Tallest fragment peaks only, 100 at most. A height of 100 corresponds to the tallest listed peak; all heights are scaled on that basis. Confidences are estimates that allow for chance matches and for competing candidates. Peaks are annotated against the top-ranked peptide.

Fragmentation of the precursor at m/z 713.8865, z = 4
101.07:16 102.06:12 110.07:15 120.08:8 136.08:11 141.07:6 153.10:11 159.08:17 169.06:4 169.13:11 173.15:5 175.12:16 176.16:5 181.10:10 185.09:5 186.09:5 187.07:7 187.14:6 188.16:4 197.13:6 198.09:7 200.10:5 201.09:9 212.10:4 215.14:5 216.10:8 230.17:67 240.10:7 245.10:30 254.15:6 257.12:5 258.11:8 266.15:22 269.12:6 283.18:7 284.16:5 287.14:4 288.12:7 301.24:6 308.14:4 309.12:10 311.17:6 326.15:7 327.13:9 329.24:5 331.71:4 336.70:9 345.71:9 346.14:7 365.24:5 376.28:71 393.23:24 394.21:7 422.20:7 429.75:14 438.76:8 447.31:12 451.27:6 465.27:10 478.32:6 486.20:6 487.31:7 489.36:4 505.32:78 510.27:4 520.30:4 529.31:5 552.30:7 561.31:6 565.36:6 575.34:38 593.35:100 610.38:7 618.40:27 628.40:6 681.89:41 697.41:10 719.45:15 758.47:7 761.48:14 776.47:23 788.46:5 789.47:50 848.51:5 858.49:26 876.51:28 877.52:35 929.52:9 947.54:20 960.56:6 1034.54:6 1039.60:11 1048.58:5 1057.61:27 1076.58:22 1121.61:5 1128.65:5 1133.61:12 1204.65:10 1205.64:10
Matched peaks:
y(1): 376.28
y(2): 505.32
y(3): 618.40
y(4): 719.45
y(5): 776.47
y(6): 877.52
y(8): 1121.61
y(8)^2: 561.31
b(1): 393.23
b(3): 593.35
b(5): 789.47
b(6): 876.51
b(7): 947.54
b(8): 1076.58
b(9): 1133.61
b(10): 1204.65
y(2)-18: 487.31
y(5)-18: 758.47
y(7)-64: 960.56
y(8)-64: 1057.61
y(8)-64^2: 529.31
y(8)-18^2: 552.30
y(9)-64: 1128.65
b(3)-18: 575.34
b(6)-18: 858.49
b(7)-18: 929.52
a(1): 365.24
a(2): 478.32
a(3): 565.36
a(5): 761.48
a(6): 848.51
int SA-18: 141.07
int SA: 159.08
int EG-18: 169.06
int PV-28: 169.13
int SP: 185.09
int QG: 186.09
int EG: 187.07
int TI-28: 187.14
int PV: 197.13
int GGT-18: 198.09
int AQ: 200.10
int AE: 201.09
int TI: 215.14
int GGT: 216.10
int AEG-18: 240.10
int PM[Oxidation]: 245.10
int GAQ: 257.12
int AEG: 258.11
int SPV-18: 266.15
int SPV: 284.16
int SAE: 288.12
int PM[Oxidation]T: 346.14
Imm-Q: 101.07
Imm-E: 102.06
Imm-Y: 136.08
intact tag: 230.17
b(10)+i: 1205.64
Proposed sequence: [TMT6plex]-YLSPVSAEGAQGGTIAPM[Oxidation]TGTIEK[TMT6plex] (very high)
Molecular formula: C119[13C]8H208N28[15N]2O41S | Calculated monoisotopic mass: 2851.5043 Da | Mass error: +4.4 ppm | Matched intensity: 74% | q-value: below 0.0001 | Protein: Methylcrotonoyl-CoA carboxylase subunit alpha, mitochondrial (Mccc1, Q99MR8) | Residues: 632-655

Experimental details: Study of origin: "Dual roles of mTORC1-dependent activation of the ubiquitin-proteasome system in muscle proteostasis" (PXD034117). The sample was taken from Mus musculus. Conditions of this sample: material: skeletal muscle. Protease: trypsin. Spectra from Q Exactive HF.